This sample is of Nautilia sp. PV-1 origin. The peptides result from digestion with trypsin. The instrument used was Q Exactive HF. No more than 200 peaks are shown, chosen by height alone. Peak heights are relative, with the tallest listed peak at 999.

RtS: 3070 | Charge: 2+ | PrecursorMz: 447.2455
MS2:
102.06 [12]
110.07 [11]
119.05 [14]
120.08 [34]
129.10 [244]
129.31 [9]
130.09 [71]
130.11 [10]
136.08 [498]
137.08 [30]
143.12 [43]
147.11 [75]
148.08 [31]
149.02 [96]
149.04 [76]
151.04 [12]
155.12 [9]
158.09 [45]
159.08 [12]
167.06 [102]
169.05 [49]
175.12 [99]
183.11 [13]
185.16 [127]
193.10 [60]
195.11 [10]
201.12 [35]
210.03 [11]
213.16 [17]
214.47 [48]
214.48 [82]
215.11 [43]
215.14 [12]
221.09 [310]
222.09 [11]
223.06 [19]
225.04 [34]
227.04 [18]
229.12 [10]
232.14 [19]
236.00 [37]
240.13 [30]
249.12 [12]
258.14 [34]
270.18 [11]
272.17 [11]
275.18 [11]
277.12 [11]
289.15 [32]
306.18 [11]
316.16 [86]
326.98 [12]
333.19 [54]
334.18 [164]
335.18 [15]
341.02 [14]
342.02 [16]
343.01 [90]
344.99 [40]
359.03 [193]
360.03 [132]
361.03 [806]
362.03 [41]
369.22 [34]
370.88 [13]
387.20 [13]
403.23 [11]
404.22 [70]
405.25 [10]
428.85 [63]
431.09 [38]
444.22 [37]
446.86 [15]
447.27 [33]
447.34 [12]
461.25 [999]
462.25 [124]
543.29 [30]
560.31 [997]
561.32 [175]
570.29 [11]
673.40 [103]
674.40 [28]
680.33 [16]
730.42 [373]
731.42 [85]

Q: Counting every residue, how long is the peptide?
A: A total of 9 residues.

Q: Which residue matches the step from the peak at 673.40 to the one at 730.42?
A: The residue mass of glycine (G) is 57.02, which matches the gap of 57.02.

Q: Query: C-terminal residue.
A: Residue: arginine (R).

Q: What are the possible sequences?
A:
1. YGIVGATGR	firm

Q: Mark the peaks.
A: 136.08 imm Y, 137.08 imm Y+i, 158.09 y1-NH3, 159.08 internal TG, 175.12 y1, 185.16 internal IV-CO, 193.10 a2, 213.16 internal IV, 215.11 y2-NH3, 221.09 b2, 222.09 b2+i, 232.14 y2, 270.18 internal GIV, 306.18 a3, 333.19 y3, 334.18 b3, 335.18 b3+i, 387.20 y4-NH3, 404.22 y4, 444.22 y5-NH3, 461.25 y5, 462.25 y5+i, 560.31 y6, 561.32 y6+i, 673.40 y7, 674.40 y7+i, 730.42 y8, 731.42 y8+i

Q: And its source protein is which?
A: 4-hydroxy-tetrahydrodipicolinate reductase (dapB, B9L6C6, Nautilia profundicola), residues 3 to 11.